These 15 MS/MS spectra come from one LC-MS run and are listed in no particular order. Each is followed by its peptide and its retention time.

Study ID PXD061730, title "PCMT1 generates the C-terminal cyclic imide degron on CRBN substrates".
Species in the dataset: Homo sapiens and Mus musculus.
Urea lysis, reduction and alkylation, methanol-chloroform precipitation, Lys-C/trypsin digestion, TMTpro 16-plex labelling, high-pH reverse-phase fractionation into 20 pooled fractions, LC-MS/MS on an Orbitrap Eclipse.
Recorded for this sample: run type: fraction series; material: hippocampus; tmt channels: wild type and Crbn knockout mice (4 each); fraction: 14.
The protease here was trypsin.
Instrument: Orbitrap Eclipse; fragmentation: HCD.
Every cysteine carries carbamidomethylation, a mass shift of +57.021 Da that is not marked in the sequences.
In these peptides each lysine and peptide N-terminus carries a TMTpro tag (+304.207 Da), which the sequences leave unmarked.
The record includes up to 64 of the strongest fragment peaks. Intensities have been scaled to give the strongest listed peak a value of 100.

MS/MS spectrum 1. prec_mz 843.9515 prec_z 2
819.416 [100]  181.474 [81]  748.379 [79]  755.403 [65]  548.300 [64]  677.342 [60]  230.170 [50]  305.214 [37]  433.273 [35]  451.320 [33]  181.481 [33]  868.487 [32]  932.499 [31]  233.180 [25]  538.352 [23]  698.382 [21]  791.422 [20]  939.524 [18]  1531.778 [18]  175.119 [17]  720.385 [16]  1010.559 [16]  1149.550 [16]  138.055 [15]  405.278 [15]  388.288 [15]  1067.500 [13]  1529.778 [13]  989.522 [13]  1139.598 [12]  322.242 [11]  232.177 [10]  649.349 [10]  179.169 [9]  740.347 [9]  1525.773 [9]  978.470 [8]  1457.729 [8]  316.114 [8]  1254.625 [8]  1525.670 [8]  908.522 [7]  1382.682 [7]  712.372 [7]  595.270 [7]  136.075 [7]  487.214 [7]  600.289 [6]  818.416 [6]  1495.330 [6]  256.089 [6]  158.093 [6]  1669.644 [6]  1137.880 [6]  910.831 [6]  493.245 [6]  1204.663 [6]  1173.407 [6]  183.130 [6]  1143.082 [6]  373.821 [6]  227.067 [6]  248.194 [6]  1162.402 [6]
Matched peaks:
451.320	y1
538.352	y2
698.382	y3
755.403	y4
868.487	y5
939.524	y6
1010.559	y7
1139.598	y8
1254.625	y9
433.273	b1
548.300	b2
677.342	b3
748.379	b4
819.416	b5
932.499	b6
989.522	b7
1149.550	b8
405.278	a1
649.349	a3
720.385	a4
791.422	a5
316.114	internal-DEA
305.214	cleaved tag
Peptide call: QDEAALGCSK 0.99
tR = 72.3 min

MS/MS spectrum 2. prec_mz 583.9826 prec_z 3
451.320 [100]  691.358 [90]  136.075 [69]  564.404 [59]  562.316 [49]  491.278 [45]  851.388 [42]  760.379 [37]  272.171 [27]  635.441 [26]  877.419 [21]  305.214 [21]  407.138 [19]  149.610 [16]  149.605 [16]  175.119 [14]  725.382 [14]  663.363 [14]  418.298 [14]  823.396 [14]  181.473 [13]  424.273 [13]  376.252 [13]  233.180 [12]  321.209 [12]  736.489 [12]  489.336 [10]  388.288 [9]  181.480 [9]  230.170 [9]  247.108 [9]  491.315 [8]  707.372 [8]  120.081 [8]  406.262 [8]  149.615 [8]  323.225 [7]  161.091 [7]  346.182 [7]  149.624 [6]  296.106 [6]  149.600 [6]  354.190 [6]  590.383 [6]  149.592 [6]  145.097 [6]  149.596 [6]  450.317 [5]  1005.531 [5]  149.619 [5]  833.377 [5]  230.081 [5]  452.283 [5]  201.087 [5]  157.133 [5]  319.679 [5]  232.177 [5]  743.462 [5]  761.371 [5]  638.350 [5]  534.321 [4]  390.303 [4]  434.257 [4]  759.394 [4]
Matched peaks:
451.320	y1
564.404	y2
635.441	y3
736.489	y4
376.252	b1
491.278	b2
562.316	b3
691.358	b4
851.388	b5
833.377	b5-18
534.321	a3
663.363	a4
823.396	a5
201.087	internal-AE
136.075	immonium Y
305.214	cleaved tag
Peptide call: ADAECYTALK 0.99
tR = 92.9 min

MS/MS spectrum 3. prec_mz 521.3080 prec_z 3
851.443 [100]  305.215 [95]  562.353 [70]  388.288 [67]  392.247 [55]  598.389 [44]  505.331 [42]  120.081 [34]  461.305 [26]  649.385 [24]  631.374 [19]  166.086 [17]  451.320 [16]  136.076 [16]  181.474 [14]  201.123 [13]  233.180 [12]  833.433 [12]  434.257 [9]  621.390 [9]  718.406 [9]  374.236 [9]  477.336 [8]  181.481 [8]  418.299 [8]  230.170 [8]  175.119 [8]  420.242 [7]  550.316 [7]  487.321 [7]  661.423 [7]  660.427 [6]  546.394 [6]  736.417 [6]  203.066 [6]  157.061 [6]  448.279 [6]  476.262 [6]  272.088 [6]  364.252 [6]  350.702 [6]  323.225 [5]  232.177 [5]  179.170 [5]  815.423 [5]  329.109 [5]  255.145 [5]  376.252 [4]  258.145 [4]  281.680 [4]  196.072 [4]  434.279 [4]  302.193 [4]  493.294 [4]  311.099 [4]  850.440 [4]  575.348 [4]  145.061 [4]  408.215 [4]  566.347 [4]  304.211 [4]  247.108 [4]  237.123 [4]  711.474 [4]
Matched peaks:
166.086	y1
598.389	y2
711.474	y3
392.247	b1
505.331	b2
562.353	b3
649.385	b4
736.417	b5
851.443	b6
487.321	b2-18
631.374	b4-18
718.406	b5-18
833.433	b6-18
364.252	a1
477.336	a2
621.390	a4
145.061	internal-GS
203.066	internal-SD
258.145	internal-LGS
546.394	internal-LK
661.423	internal-DLK
120.081	immonium F
305.215	cleaved tag
Peptide call: SLGSSDLKF 0.99
tR = 112.9 min

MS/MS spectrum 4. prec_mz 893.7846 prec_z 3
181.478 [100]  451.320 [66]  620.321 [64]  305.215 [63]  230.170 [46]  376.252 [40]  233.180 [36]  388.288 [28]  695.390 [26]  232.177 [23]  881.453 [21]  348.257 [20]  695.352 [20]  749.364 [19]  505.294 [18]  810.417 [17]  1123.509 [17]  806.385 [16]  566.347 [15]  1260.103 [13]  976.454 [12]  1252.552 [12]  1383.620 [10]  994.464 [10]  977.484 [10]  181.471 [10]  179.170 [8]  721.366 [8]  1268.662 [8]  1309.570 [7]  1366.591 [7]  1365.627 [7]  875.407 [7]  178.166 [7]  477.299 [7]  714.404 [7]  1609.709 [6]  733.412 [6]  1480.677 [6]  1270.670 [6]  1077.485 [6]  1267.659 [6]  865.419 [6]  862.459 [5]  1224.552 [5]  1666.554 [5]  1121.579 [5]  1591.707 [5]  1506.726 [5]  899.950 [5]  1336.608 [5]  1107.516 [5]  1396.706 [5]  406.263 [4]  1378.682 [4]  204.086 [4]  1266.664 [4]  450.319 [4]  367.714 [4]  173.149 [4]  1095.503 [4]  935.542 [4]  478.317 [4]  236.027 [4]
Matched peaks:
451.320	y1
566.347	y2
695.390	y3
810.417	y4
881.453	y5
714.404	y8^2
376.252	b1
505.294	b2
620.321	b3
749.364	b4
806.385	b5
994.464	b7
1123.509	b8
1252.552	b9
1309.570	b10
1366.591	b11
899.950	b12^2
875.407	b6-18
976.454	b7-18
348.257	a1
477.299	a2
721.366	a4
1224.552	a9
305.215	cleaved tag
Peptide call: AEDEGSTEEGGKADEDK 0.99
tR = 69.3 min

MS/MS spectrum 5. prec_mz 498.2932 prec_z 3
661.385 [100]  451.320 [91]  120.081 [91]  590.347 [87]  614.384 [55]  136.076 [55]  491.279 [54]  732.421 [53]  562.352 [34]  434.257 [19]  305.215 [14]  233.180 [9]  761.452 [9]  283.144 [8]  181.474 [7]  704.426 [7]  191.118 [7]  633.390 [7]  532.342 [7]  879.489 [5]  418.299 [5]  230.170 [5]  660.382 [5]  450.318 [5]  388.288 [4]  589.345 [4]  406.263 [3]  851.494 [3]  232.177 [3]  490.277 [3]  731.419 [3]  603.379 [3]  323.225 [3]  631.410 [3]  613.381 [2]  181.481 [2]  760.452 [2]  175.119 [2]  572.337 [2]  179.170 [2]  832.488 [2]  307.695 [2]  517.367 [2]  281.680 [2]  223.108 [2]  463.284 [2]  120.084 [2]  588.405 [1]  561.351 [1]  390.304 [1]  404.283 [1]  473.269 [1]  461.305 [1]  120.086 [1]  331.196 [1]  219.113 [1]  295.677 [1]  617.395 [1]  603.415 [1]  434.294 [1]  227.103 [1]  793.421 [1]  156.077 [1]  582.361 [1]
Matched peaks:
451.320	y1
614.384	y2
307.695	y2^2
761.452	y3
832.488	y4
434.257	b1
491.279	b2
590.347	b3
661.385	b4
732.421	b5
879.489	b6
434.294	y1-17
473.269	b2-18
572.337	b3-18
406.263	a1
463.284	a2
562.352	a3
633.390	a4
704.426	a5
851.494	a6
191.118	internal-AF-28
219.113	internal-AF
120.081	immonium F
136.076	immonium Y
305.215	cleaved tag
Peptide call: EGVAAFYK 0.99
tR = 103.0 min

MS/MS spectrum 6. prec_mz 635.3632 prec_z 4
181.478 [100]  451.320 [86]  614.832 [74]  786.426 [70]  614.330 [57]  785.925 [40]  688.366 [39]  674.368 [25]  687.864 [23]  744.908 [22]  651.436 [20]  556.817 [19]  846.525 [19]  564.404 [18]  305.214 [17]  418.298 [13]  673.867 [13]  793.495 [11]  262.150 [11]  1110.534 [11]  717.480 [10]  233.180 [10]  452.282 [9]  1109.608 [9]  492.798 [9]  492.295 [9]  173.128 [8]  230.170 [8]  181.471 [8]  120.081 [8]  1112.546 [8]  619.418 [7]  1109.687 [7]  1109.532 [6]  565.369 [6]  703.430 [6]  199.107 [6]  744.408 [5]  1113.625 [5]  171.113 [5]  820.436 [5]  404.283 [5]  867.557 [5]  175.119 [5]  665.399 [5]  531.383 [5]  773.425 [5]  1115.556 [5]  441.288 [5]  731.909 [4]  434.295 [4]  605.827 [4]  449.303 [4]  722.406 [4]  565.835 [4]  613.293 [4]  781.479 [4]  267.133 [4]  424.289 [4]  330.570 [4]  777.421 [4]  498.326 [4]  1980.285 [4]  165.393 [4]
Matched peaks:
451.320	y1
564.404	y2
651.436	y3
418.298	b1
531.383	b2
717.480	b4
846.525	b5
492.295	b6^2
556.817	b7^2
614.330	b8^2
687.864	b9^2
744.408	b10^2
434.295	y1-17
785.925	b11-18^2
120.081	immonium F
305.214	cleaved tag
492.798	b6^2 isotope
614.832	b8^2 isotope
786.426	b11-18^2 isotope
Peptide call: LLSVEHEDFLTVAESLK 0.99
tR = 162.5 min

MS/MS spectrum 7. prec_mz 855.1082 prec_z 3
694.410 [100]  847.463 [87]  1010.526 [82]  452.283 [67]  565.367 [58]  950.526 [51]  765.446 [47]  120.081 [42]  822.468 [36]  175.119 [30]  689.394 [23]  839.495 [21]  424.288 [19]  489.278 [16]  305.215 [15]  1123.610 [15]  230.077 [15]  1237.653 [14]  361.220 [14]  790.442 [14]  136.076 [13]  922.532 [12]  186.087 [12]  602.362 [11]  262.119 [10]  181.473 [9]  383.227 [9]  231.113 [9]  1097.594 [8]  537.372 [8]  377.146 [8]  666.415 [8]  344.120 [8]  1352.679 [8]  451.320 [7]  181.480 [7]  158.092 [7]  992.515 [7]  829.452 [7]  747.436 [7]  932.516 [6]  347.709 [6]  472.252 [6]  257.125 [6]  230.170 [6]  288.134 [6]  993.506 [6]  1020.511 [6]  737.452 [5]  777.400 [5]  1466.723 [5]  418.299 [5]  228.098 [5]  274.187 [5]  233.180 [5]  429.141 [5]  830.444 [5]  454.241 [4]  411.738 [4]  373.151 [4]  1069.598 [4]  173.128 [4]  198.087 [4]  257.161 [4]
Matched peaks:
175.119	y1
274.187	y2
361.220	y3
489.278	y4
602.362	y5
689.394	y6
790.442	y7
847.463	y8
1010.526	y9
1123.610	y10
1237.653	y11
1352.679	y12
1466.723	y13
452.283	b1
565.367	b2
694.410	b3
765.446	b4
822.468	b5
950.526	b6
1097.594	b7
158.092	y1-17
257.161	y2-17
472.252	y4-17
829.452	y8-18
830.444	y8-17
992.515	y9-18
993.506	y9-17
747.436	b4-18
932.516	b6-18
424.288	a1
537.372	a2
666.415	a3
737.452	a4
922.532	a6
1069.598	a7
186.087	internal-GQ
230.077	internal-ND
257.125	internal-AGQ
262.119	internal-FN
344.120	internal-NDN
377.146	internal-FND
120.081	immonium F
136.076	immonium Y
305.215	cleaved tag
Peptide call: FIEAGQFNDNLYGTSIQSVR 0.99
tR = 128.4 min

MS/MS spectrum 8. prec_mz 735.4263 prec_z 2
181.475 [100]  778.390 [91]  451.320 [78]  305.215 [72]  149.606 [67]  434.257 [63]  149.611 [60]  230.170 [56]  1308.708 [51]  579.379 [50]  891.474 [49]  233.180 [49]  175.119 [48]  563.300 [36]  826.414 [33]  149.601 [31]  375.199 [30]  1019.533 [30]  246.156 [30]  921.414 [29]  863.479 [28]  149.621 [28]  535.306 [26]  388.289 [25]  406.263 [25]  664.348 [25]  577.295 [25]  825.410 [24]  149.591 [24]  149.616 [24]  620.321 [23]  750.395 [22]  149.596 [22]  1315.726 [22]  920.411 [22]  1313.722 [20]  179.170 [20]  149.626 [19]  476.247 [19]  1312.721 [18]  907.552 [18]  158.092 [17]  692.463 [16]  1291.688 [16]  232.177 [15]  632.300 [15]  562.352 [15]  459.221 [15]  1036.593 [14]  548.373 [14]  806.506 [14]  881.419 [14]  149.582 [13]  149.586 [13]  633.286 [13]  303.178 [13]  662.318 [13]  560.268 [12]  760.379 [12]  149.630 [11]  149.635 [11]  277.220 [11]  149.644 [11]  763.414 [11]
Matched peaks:
451.320	y1
579.379	y2
692.463	y3
806.506	y4
907.552	y5
1036.593	y6
434.257	b1
563.300	b2
664.348	b3
778.390	b4
891.474	b5
1019.533	b6
562.352	y2-17
760.379	b4-18
406.263	a1
535.306	a2
750.395	a4
863.479	a5
305.215	cleaved tag
Peptide call: EETNIQK 0.99
tR = 68.9 min

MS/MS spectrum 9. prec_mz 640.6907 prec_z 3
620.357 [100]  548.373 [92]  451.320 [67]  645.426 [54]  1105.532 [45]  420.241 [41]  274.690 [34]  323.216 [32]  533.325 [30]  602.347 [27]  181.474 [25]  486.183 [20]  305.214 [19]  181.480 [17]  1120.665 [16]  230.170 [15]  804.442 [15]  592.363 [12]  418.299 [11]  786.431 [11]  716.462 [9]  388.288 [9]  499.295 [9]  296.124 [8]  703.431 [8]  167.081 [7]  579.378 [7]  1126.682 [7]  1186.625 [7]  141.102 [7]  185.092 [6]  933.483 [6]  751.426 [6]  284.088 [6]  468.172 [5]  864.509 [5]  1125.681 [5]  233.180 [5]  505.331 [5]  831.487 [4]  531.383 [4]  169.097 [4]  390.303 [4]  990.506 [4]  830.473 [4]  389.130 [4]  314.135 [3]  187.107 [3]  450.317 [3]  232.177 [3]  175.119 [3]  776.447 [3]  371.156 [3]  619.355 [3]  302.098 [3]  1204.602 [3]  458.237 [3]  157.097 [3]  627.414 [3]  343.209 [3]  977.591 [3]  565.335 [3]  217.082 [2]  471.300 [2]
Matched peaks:
451.320	y1
548.373	y2
274.690	y2^2
645.426	y3
323.216	y3^2
716.462	y4
420.241	b1
533.325	b2
620.357	b3
804.442	b5
933.483	b6
990.506	b7
1105.532	b8
1204.602	b9
627.414	y3-18
1186.625	y9-17
602.347	b3-18
786.431	b5-18
505.331	a2
592.363	a3
776.447	a5
141.102	internal-AP-28
157.097	internal-SP-28
167.081	internal-SP-18
169.097	internal-AP
185.092	internal-SP
217.082	internal-SE
284.088	internal-EGD-18
296.124	internal-PSE-18
302.098	internal-EGD
314.135	internal-PSE
371.156	internal-PSEG
389.130	internal-SEGD
486.183	internal-PSEGD
305.214	cleaved tag
Peptide call: DLSPSEGDVAPPK 0.99
tR = 89.2 min

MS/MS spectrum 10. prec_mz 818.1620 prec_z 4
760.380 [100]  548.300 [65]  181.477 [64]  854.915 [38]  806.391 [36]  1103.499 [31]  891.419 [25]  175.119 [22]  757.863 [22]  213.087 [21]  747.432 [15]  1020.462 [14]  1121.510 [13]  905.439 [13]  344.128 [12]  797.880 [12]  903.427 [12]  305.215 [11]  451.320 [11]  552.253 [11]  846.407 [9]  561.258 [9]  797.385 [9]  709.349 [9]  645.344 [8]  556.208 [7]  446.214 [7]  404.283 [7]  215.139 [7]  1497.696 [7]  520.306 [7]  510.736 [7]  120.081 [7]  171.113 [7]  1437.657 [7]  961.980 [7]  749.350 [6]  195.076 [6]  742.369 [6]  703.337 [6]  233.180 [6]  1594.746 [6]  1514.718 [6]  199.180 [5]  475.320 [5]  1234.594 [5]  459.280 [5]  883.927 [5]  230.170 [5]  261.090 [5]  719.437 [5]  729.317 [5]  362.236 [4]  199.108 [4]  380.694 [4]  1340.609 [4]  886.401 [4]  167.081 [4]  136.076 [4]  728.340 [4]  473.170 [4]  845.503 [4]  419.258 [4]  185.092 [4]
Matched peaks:
175.119	y1
459.280	y4
903.427	y8
1514.718	y15
757.863	y15^2
806.391	y16^2
854.915	y17^2
905.439	y18^2
961.980	y19^2
362.236	b1
419.258	b2
548.300	b3
760.380	b5
891.419	b6
1020.462	b7
1121.510	b8
1234.594	b9
886.401	y8-17
1497.696	y15-17
749.350	y15-17^2
1594.746	y16-17
797.385	y16-18^2
797.880	y16-17^2
846.407	y17-17^2
742.369	b5-18
1103.499	b8-18
520.306	a3
171.113	internal-GL
185.092	internal-PD-28
199.108	internal-TP
213.087	internal-PD
215.139	internal-TL
261.090	internal-ME
344.128	internal-PDM
473.170	internal-EPDM
305.215	cleaved tag
Peptide call: GGEPDMETLILTPPPGTAGLDEEGEAGRR 0.99
tR = 130.4 min

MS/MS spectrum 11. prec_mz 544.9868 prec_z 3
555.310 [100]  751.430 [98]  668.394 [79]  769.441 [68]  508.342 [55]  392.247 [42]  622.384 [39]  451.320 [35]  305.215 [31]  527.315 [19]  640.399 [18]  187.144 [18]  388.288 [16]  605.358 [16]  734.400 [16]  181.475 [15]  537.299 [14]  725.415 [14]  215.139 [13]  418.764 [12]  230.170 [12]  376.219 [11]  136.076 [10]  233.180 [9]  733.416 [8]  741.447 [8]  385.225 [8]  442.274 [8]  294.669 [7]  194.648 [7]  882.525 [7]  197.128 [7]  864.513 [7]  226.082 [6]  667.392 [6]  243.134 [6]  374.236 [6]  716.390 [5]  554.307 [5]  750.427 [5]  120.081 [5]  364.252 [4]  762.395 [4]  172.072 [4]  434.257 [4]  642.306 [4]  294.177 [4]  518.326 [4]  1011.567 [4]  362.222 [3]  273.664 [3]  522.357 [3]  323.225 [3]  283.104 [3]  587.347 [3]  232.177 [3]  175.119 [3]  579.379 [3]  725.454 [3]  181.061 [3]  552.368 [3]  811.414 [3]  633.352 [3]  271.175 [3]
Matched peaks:
451.320	y1
508.342	y2
622.384	y3
751.430	y4
376.219	y4^2
864.513	y5
392.247	b1
555.310	b2
668.394	b3
769.441	b4
882.525	b5
1011.567	b6
605.358	y3-17
733.416	y4-18
734.400	y4-17
537.299	b2-18
364.252	a1
527.315	a2
640.399	a3
741.447	a4
172.072	internal-NG
187.144	internal-LT-28
197.128	internal-LT-18
215.139	internal-LT
243.134	internal-LE
136.076	immonium Y
305.215	cleaved tag
Peptide call: SYLTLENGK 0.99
tR = 100.3 min

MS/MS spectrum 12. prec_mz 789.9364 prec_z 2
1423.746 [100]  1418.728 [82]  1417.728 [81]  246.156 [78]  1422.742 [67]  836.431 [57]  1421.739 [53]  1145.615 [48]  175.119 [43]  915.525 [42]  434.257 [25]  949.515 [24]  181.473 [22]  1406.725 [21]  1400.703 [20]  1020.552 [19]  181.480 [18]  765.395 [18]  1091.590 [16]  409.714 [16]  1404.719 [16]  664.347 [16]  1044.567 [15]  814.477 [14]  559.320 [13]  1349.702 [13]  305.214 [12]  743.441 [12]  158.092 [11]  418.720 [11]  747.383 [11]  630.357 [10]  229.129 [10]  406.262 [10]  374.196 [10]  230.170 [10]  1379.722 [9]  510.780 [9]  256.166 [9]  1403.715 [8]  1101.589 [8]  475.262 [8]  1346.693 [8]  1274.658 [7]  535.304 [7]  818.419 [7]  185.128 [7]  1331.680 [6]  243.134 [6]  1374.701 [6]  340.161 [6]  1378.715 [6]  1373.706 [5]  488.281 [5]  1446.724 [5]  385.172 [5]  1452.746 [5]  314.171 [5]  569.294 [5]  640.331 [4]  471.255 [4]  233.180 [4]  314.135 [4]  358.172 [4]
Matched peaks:
175.119	y1
246.156	y2
488.281	y4
559.320	y5
630.357	y6
743.441	y7
814.477	y8
915.525	y9
1044.567	y10
1145.615	y11
434.257	b1
535.304	b2
664.347	b3
765.395	b4
836.431	b5
949.515	b6
1020.552	b7
1091.590	b8
158.092	y1-17
229.129	y2-17
358.172	y3-17
471.255	y4-17
747.383	b4-18
818.419	b5-18
406.262	a1
185.128	internal-AL
243.134	internal-LE
256.166	internal-ALA
314.171	internal-ALE
305.214	cleaved tag
Peptide call: ETETALAALEAR 0.99
tR = 105.5 min

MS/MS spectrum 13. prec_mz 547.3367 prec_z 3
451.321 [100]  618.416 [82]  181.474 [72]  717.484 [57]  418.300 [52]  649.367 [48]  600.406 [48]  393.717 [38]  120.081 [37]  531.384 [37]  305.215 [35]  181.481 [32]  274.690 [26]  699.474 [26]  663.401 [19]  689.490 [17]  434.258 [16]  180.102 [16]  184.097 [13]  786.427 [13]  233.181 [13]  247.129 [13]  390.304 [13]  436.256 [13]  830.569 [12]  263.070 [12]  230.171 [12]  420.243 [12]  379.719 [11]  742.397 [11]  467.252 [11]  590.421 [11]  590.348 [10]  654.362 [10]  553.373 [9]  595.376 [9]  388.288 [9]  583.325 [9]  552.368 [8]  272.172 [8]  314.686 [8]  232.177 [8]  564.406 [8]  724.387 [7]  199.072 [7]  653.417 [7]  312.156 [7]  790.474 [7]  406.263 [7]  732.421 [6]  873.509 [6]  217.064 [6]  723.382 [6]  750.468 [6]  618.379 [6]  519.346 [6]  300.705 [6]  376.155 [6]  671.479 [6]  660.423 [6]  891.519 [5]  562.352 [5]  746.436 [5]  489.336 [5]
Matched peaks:
451.321	y1
274.690	y2^2
663.401	y3
418.300	b1
531.384	b2
618.416	b3
717.484	b4
830.569	b5
746.436	y4-64
600.406	b3-18
699.474	b4-18
390.304	a1
590.421	a3
689.490	a4
263.070	internal-M(+15.99)D
376.155	internal-LM(+15.99)D
305.215	cleaved tag
Peptide call: LLSVLM(+15.99)DPK 0.99
tR = 140.5 min

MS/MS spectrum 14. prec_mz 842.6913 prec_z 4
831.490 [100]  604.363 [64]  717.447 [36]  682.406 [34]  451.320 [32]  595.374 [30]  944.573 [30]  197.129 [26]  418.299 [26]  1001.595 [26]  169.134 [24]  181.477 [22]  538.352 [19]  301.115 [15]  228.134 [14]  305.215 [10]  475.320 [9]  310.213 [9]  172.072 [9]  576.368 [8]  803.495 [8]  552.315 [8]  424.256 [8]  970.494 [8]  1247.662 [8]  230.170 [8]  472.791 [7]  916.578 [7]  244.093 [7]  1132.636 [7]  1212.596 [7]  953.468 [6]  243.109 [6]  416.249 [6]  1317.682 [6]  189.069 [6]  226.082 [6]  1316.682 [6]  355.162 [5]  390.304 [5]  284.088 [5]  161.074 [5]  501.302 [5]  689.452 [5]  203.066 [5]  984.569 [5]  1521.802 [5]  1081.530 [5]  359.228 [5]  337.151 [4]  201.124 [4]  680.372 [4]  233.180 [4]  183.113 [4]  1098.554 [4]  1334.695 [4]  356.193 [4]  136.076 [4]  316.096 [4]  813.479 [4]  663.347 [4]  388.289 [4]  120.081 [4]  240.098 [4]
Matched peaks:
451.320	y1
538.352	y2
595.374	y3
682.406	y4
970.494	y6
1098.554	y7
1212.596	y8
663.347	y9^2
1521.802	y11
418.299	b1
475.320	b2
604.363	b3
717.447	b4
831.490	b5
944.573	b6
1001.595	b7
1132.636	b8
1247.662	b9
1334.695	b10
953.468	y6-17
1081.530	y7-17
813.479	b5-18
984.569	b7-17
1316.682	b10-18
390.304	a1
576.368	a3
689.452	a4
803.495	a5
916.578	a6
161.074	internal-GM-28
169.134	internal-VP-28
172.072	internal-GN
183.113	internal-SL-18
189.069	internal-GM
197.129	internal-VP
201.124	internal-SL
203.066	internal-DS
226.082	internal-NE-18
228.134	internal-LN
243.109	internal-NQ
244.093	internal-NE
301.115	internal-GNE
310.213	internal-PVL
356.193	internal-LNQ
424.256	internal-PVLN
552.315	internal-PVLNQ
680.372	internal-PVLNQQ
305.215	cleaved tag
1317.682	b10-18 isotope
Peptide call: LGELNIGMDSLGNEVPVLNQQCSGSK 0.99
tR = 149.8 min

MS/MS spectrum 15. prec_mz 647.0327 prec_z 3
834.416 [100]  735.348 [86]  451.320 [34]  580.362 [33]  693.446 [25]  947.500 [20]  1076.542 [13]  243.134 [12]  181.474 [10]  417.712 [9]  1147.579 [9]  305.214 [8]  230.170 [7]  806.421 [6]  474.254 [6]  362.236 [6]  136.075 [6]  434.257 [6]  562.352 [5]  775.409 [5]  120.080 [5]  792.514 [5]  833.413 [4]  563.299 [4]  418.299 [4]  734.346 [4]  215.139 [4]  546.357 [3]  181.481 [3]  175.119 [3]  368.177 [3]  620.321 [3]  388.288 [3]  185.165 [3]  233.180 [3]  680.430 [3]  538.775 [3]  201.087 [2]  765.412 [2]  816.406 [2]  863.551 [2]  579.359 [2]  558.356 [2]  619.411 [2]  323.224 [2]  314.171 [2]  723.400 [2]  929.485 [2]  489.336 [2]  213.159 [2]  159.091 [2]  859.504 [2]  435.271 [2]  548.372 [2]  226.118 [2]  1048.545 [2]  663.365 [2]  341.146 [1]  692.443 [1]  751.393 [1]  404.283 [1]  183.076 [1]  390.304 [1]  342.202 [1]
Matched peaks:
451.320	y1
580.362	y2
693.446	y3
792.514	y4
863.551	y5
434.257	b1
563.299	b2
620.321	b3
735.348	b4
834.416	b5
947.500	b6
1076.542	b7
1147.579	b8
562.352	y2-18
816.406	b5-18
929.485	b6-18
806.421	a5
1048.545	a7
183.076	internal-EA-18
185.165	internal-VL-28
201.087	internal-EA
213.159	internal-VL
215.139	internal-LE-28
243.134	internal-LE
314.171	internal-LEA
342.202	internal-VLE
305.214	cleaved tag
Peptide call: EEGDVLEAVLEK 0.99
tR = 142.2 min